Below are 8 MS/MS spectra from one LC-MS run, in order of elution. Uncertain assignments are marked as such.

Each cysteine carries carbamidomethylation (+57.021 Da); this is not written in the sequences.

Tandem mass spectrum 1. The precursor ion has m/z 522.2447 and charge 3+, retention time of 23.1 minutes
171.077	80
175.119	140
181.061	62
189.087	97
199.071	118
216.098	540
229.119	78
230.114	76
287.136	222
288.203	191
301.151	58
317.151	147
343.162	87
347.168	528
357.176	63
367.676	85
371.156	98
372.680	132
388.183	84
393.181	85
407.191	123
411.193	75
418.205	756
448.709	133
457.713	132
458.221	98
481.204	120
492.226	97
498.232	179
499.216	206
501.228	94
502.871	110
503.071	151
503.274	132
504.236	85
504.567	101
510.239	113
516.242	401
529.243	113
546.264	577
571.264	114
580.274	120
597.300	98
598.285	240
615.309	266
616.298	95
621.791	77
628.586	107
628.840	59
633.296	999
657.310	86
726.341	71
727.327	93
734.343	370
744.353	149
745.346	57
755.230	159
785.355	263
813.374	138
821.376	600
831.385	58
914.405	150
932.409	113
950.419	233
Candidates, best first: {"TNATGAVESTSQAGDR": "near certain, 99%"}
Elemental formula: C60H101N21O28
Annotation:
m/z 171.077: int. ST-H2O
m/z 175.119: y1
m/z 189.087: int. ST
m/z 199.071: b2-NH3
m/z 216.098: b2
m/z 229.119: int. VE
m/z 230.114: int. ATG
m/z 287.136: b3
m/z 301.151: int. ATGA
m/z 317.151: y6²⁺
m/z 347.168: y3
m/z 357.176: int. GAVE
m/z 367.676: y7²⁺
m/z 371.156: b4-NH3
m/z 388.183: b4
m/z 411.193: y8²⁺
m/z 418.205: y4
m/z 498.232: b6-H2O
m/z 499.216: b6-NH3
m/z 516.242: b6
m/z 546.264: y5
m/z 580.274: y12-H2O²⁺
m/z 597.300: b7-H2O
m/z 598.285: b7-NH3
m/z 615.309: b7
m/z 633.296: y6
m/z 726.341: b8-H2O
m/z 727.327: b8-NH3
m/z 734.343: y7
m/z 744.353: b8
m/z 813.374: b9-H2O
m/z 821.376: y8
m/z 831.385: b9
m/z 932.409: y9-H2O
m/z 950.419: y9

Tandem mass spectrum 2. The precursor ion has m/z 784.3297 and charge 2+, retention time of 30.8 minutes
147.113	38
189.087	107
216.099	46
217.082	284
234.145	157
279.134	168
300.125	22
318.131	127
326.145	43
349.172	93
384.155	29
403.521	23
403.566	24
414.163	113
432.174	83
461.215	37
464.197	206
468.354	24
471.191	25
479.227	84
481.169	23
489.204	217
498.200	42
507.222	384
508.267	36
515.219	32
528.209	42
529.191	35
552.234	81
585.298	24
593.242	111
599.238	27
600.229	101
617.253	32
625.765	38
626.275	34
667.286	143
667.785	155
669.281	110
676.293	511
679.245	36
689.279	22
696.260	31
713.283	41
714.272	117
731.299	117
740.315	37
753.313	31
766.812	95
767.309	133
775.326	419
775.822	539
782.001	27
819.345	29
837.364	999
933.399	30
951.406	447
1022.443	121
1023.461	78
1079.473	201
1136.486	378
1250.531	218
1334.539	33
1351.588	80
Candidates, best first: {"SETNGGANPFEDDSK": "near certain, 99%"}
Elemental formula: C63H94N18O29
Annotation:
m/z 147.113: y1
m/z 189.087: a2
m/z 216.099: int. TN
m/z 217.082: b2
m/z 234.145: y2
m/z 318.131: b3
m/z 349.172: y3
m/z 414.163: b4-H2O
m/z 432.174: b4
m/z 464.197: y4
m/z 528.209: b6-H2O
m/z 529.191: b6-NH3
m/z 593.242: y5
m/z 599.238: b7-H2O
m/z 600.229: b7-NH3
m/z 617.253: b7
m/z 625.765: y12²⁺
m/z 667.286: y13-H2O²⁺
m/z 667.785: y13-NH3²⁺
m/z 676.293: y13²⁺
m/z 713.283: b8-H2O
m/z 714.272: b8-NH3
m/z 731.299: b8
m/z 740.315: y6
m/z 775.326: prec-H2O²⁺
m/z 775.822: prec-NH3²⁺
m/z 819.345: y7-H2O
m/z 837.364: y7
m/z 933.399: y8-H2O
m/z 951.406: y8
m/z 1022.443: y9
m/z 1079.473: y10
m/z 1136.486: y11
m/z 1250.531: y12
m/z 1351.588: y13

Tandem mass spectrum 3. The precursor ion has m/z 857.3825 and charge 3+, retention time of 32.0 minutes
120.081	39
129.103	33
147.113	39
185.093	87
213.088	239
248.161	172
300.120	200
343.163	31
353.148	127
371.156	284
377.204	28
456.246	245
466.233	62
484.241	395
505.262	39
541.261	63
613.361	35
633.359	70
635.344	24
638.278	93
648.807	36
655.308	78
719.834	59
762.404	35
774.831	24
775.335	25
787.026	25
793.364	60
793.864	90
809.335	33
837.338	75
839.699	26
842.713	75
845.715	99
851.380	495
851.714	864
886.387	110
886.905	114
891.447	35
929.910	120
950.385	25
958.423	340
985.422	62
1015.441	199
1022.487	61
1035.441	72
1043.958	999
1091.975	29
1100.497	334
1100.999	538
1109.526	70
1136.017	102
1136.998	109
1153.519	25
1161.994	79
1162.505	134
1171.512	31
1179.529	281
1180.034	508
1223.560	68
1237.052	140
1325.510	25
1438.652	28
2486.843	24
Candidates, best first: {"PDSALGNGSGEFSQNSMEEKQETK": "near certain, 99%"}
Elemental formula: C104H164N30O44S
Annotation:
m/z 120.081: immonium F
m/z 129.103: y1-H2O
m/z 147.113: y1
m/z 185.093: a2
m/z 213.088: b2
m/z 248.161: y2
m/z 300.120: b3
m/z 343.163: a4
m/z 353.148: b4-H2O
m/z 371.156: b4
m/z 377.204: y3
m/z 456.246: a5
m/z 466.233: b5-H2O
m/z 484.241: b5
m/z 505.262: y4
m/z 541.261: b6
m/z 633.359: y5
m/z 638.278: b7-NH3
m/z 655.308: b7
m/z 719.834: y12²⁺
m/z 762.404: y6
m/z 793.364: y13²⁺
m/z 793.864: y13²⁺ iso1
m/z 851.380: prec-H2O³⁺
m/z 851.714: prec-NH3³⁺
m/z 886.387: y15²⁺
m/z 891.447: y7
m/z 929.910: y16²⁺
m/z 958.423: y17²⁺
m/z 985.422: b11
m/z 1015.441: y18²⁺
m/z 1022.487: y8
m/z 1035.441: y19-NH3²⁺
m/z 1043.958: y19²⁺
m/z 1091.975: y20-NH3²⁺
m/z 1100.497: y20²⁺
m/z 1100.999: y20²⁺ iso1
m/z 1109.526: y9
m/z 1136.017: y21²⁺
m/z 1161.994: b22²⁺
m/z 1162.505: b22²⁺ iso1
m/z 1179.529: y22²⁺
m/z 1180.034: y22²⁺ iso1
m/z 1223.560: y10
m/z 1237.052: y23²⁺
m/z 1438.652: y12

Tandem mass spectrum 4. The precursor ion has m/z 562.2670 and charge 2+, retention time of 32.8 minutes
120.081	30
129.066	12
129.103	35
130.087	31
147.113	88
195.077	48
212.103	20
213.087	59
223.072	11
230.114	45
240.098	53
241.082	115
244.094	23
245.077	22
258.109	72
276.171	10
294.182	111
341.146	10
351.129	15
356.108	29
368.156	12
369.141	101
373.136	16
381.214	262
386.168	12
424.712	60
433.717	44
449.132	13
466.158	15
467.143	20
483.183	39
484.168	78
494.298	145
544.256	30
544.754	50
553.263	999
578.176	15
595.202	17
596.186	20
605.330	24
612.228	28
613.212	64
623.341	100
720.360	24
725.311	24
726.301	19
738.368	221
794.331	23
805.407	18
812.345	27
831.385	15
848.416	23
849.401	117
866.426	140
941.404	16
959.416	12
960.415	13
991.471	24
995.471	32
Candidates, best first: {"QEQDELSFK": "near certain, 99%"}
Elemental formula: C48H74N12O19
Annotation:
m/z 120.081: immonium F
m/z 129.103: y1-H2O
m/z 130.087: y1-NH3
m/z 147.113: y1
m/z 230.114: a2
m/z 240.098: b2-H2O
m/z 241.082: b2-NH3
m/z 244.094: int. QD
m/z 245.077: int. DE
m/z 258.109: b2
m/z 276.171: y2-H2O
m/z 294.182: y2
m/z 368.156: b3-H2O
m/z 369.141: b3-NH3
m/z 373.136: int. EQD
m/z 381.214: y3
m/z 386.168: b3
m/z 424.712: y7-H2O²⁺
m/z 433.717: y7²⁺
m/z 483.183: b4-H2O
m/z 484.168: b4-NH3
m/z 494.298: y4
m/z 553.263: prec-H2O²⁺
m/z 605.330: y5-H2O
m/z 612.228: b5-H2O
m/z 613.212: b5-NH3
m/z 623.341: y5
m/z 720.360: y6-H2O
m/z 725.311: b6-H2O
m/z 726.301: b6-NH3
m/z 738.368: y6
m/z 812.345: b7-H2O
m/z 848.416: y7-H2O
m/z 849.401: y7-NH3
m/z 866.426: y7
m/z 959.416: b8-H2O
m/z 960.415: b8-H2O iso1
m/z 995.471: y8

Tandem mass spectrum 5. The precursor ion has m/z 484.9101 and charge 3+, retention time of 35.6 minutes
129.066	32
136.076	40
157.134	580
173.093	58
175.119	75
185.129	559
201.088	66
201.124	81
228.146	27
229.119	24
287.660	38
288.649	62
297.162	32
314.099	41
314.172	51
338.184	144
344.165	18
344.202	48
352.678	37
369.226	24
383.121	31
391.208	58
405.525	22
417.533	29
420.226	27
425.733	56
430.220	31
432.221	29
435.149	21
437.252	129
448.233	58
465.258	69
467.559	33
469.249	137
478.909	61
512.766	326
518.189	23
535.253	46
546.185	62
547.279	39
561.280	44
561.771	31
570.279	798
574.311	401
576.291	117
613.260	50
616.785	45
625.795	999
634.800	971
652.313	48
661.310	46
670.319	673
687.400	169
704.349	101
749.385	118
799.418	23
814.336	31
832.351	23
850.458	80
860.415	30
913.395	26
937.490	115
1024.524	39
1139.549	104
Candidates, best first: {"LAEN(+0.98)SSYIHVYR": "near certain, 99%"}
Elemental formula: C65H97N17O21
Annotation:
m/z 136.076: immonium Y
m/z 157.134: a2
m/z 173.093: int. AE-CO
m/z 175.119: y1
m/z 185.129: b2
m/z 201.088: int. AE
m/z 287.660: y4²⁺
m/z 314.172: b3
m/z 338.184: y2
m/z 344.202: y5²⁺
m/z 420.226: y3-NH3
m/z 425.733: y6²⁺
m/z 437.252: y3
m/z 469.249: y7²⁺
m/z 478.909: prec-H2O³⁺
m/z 512.766: y8²⁺
m/z 561.771: y9-NH3²⁺
m/z 570.279: y9²⁺
m/z 574.311: y4
m/z 625.795: y10-H2O²⁺
m/z 634.800: y10²⁺
m/z 661.310: y11-H2O²⁺
m/z 670.319: y11²⁺
m/z 687.400: y5
m/z 850.458: y6
m/z 937.490: y7
m/z 1024.524: y8
m/z 1139.549: y9

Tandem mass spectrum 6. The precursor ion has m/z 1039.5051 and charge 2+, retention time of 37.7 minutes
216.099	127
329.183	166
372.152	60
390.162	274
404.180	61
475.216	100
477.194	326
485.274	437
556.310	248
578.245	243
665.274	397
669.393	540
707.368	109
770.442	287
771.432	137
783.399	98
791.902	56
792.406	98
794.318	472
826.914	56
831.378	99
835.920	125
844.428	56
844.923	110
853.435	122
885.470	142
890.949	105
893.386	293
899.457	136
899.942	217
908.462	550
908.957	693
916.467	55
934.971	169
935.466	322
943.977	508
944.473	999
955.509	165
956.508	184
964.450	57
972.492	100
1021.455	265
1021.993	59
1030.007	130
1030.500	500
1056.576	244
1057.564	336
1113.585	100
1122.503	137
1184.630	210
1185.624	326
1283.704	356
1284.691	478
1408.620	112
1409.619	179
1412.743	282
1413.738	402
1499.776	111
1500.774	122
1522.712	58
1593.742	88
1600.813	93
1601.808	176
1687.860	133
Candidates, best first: {"KAEGVALTN(+0.98)ATGAVESTSQAGD": "toss-up, 55%", "KAEGVALTNATGAVESTSQAGD selected as M+1": "long shot, 35%"}
The 1 Da shift has two readings: isotope or deamidation.
Annotation for the first candidate:
m/z 216.099: int. SQ
m/z 329.183: b3
m/z 372.152: y4-H2O
m/z 390.162: y4
m/z 404.180: int. STSQ
m/z 477.194: y5
m/z 485.274: b5
m/z 556.310: b6
m/z 578.245: y6
m/z 665.274: y7
m/z 669.393: b7
m/z 707.368: b15²⁺
m/z 770.442: b8
m/z 792.406: b17-H2O²⁺
m/z 794.318: y8
m/z 835.920: b18-H2O²⁺
m/z 844.923: b18²⁺
m/z 885.470: b9
m/z 893.386: y9
m/z 899.942: b19-H2O²⁺
m/z 908.957: b19²⁺
m/z 935.466: b20-H2O²⁺
m/z 944.473: b20²⁺
m/z 956.508: b10
m/z 964.450: b21-NH3²⁺
m/z 1021.455: y11
m/z 1030.500: prec-H2O²⁺
m/z 1057.564: b11
m/z 1122.503: y12
m/z 1185.624: b13
m/z 1284.691: b14
m/z 1409.619: y15
m/z 1413.738: b15
m/z 1500.774: b16
m/z 1522.712: y16
m/z 1593.742: y17
m/z 1601.808: b17

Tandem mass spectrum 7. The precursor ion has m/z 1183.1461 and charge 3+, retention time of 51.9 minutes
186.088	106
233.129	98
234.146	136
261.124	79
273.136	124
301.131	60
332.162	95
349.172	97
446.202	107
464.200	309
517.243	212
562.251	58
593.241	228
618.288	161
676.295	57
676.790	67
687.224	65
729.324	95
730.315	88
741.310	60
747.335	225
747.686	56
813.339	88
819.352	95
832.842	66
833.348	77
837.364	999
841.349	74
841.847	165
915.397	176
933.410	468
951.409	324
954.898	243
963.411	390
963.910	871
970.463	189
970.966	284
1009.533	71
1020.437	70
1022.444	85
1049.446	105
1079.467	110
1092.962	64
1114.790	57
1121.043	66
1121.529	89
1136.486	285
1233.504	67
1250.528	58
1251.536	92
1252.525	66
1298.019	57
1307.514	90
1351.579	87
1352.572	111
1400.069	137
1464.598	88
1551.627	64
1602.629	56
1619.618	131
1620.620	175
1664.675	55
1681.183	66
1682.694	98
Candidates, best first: {"(+42.01)-QPYATEWSDDESGNPFGGSETNGGANPFEDDSK": "very likely, 90%"}
Elemental formula: C150H207N39O62
Annotation:
m/z 186.088: int. AN
m/z 233.129: int. PY-CO
m/z 234.146: y2
m/z 261.124: int. PY
m/z 332.162: int. PYA
m/z 349.172: y3
m/z 446.202: int. PFGGS
m/z 464.200: y4
m/z 562.251: int. PYATE
m/z 593.241: y5
m/z 676.295: y13²⁺
m/z 819.352: y7-H2O
m/z 832.842: y17-NH3²⁺
m/z 833.348: y17-NH3²⁺ iso1
m/z 837.364: y7
m/z 841.349: y17²⁺
m/z 951.409: y8
m/z 954.898: y19-NH3²⁺
m/z 963.411: y19²⁺
m/z 963.910: y19²⁺ iso1
m/z 1020.437: y20²⁺
m/z 1022.444: y9
m/z 1079.467: y10
m/z 1136.486: y11
m/z 1233.504: y12-NH3
m/z 1250.528: y12
m/z 1351.579: y13
m/z 1352.572: y13 iso1
m/z 1664.675: y17-NH3

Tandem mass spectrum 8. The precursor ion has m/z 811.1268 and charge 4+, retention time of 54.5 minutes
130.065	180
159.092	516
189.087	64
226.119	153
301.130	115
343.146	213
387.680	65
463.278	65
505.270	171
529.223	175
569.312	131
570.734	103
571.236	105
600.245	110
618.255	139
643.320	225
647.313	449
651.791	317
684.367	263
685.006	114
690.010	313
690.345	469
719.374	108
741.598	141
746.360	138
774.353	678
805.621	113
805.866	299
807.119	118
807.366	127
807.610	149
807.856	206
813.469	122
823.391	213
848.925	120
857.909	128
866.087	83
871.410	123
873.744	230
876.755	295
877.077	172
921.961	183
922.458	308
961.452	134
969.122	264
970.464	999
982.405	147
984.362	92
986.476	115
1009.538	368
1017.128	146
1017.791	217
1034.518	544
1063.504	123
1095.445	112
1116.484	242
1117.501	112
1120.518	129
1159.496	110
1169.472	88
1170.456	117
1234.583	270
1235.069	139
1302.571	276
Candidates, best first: {"RSTSGPGMPMNWPQFEEWNPDLPHTTTK": "very likely, 90%"}
Elemental formula: C143H209N39O44S2
Annotation:
m/z 159.092: immonium W
m/z 189.087: int. ST
m/z 226.119: int. PQ
m/z 301.130: int. NW
m/z 343.146: int. PMN
m/z 387.680: b8²⁺
m/z 505.270: y9²⁺
m/z 529.223: int. PMNW
m/z 569.312: y5-H2O
m/z 643.320: b7
m/z 647.313: y16³⁺
m/z 651.791: b12²⁺
m/z 684.367: y6
m/z 746.360: a8
m/z 774.353: b8
m/z 823.391: y20³⁺
m/z 857.909: y14²⁺
m/z 871.410: b9
m/z 961.452: y16-H2O²⁺
m/z 970.464: y16²⁺
m/z 1009.538: y9
m/z 1063.504: y17²⁺
m/z 1116.484: b11
m/z 1120.518: y18²⁺
m/z 1234.583: y20²⁺
m/z 1302.571: b12

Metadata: This one is from Homo sapiens. Peptides were fragmented with HCD.